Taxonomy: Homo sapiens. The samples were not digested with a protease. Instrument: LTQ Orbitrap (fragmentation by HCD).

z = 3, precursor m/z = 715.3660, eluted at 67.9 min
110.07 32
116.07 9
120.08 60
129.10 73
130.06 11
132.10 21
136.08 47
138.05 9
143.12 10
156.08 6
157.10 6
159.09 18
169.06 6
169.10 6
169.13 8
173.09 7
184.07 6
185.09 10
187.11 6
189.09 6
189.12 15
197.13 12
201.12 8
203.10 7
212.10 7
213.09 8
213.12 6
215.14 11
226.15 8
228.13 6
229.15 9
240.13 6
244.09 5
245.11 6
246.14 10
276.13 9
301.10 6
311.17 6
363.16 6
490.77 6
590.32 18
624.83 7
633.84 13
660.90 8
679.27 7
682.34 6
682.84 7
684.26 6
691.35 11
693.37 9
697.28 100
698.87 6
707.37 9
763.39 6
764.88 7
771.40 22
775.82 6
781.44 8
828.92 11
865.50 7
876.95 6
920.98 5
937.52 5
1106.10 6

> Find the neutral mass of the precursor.
Subtract 1.00728 from the m/z and multiply the result by 3: 2143.076 Da.

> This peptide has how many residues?
It contains 19 residues.

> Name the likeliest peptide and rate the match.
DPKGNRIAQWQSFQLEGGL
Assignment confidence: 99%

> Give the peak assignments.
120.08 imm F
132.10 y1
159.09 imm W
185.09 a2
189.12 y2
213.09 b2
228.13 y3-18
244.09 internal EGG
246.14 y3
363.16 internal QSF
490.77 b9^2+
682.34 b12-18^2+
682.84 b12-17^2+
691.35 b12^2+
763.39 y7
764.88 b13^2+
828.92 b14^2+
876.95 b15-17^2+

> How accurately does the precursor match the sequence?
Theoretical m/z 715.3676; mass error -2.3 ppm.

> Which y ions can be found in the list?
y1, y2, y3 and y7.

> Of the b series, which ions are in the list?
b2, b9, b12, b13 and b14.